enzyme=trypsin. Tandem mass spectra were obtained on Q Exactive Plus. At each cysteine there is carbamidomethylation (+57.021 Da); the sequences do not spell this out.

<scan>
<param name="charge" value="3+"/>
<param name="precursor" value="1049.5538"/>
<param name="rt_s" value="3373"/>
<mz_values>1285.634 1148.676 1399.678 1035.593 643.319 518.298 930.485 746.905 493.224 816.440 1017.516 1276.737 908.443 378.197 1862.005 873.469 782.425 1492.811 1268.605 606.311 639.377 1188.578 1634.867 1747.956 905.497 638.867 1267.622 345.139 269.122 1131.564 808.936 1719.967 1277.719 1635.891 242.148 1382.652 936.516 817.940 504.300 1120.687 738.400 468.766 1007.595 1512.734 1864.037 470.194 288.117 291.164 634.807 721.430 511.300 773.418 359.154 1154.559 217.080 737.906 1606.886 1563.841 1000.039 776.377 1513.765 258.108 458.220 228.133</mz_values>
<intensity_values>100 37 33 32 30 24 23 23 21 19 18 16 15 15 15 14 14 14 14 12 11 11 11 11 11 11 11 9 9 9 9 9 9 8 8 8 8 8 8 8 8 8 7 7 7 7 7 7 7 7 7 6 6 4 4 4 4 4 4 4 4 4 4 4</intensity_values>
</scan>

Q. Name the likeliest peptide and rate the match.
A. SPIGRPITNVIQTDAAINPGNSGGPLLDSSGK
ID confidence: almost certain, 99%

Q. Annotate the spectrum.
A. internal TD 217.080; internal IN 228.133; internal IQ 242.148; internal DAA 258.108; internal NPG 269.122; internal TDA 288.117; y3+ 291.164; internal QTD 345.139; internal TDAA 359.154; y4+ 378.197; internal IQTD 458.220; b9++ 468.766; internal PGNSGG 470.194; y5+ 493.224; b5+ 511.300; b10++ 518.298; y6+ 606.311; y14-NH3++ 634.807; b12++ 638.867; y14++ 643.319; b7+ 721.430; b14-H2O++ 737.906; b14-NH3++ 738.400; b14++ 746.905; b15-H2O++ 773.418; b15++ 782.425; b16-H2O++ 808.936; y8+ 816.440; b16++ 817.940; y9+ 873.469; y10+ 930.485; b9+ 936.516; b20-NH3++ 1000.039; a10+ 1007.595; y11+ 1017.516; b10+ 1035.593; y12+ 1131.564; b11+ 1148.676; y24-NH3++ 1154.559; y13+ 1188.578; y14-H2O+ 1267.622; y14-NH3+ 1268.605; b12+ 1276.737; y14+ 1285.634; y15-NH3+ 1382.652; y15+ 1399.678; b14+ 1492.811; b15+ 1563.841; a16+ 1606.886; b16+ 1634.867; a17+ 1719.967; b17+ 1747.956; b18+ 1862.005

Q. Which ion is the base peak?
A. m/z 1285.634 is identified as y14+, representing the last 14 residues (PGNSGGPLLDSSGK), charge 1+.

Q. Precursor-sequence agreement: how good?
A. m/z (calc) = 1049.5529; error = +0.9 ppm.

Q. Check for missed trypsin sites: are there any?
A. Zero missed sites.

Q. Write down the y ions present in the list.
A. y3, y4, y5, y6, y8, y9, y10, y11, y12, y13, y14 and y15.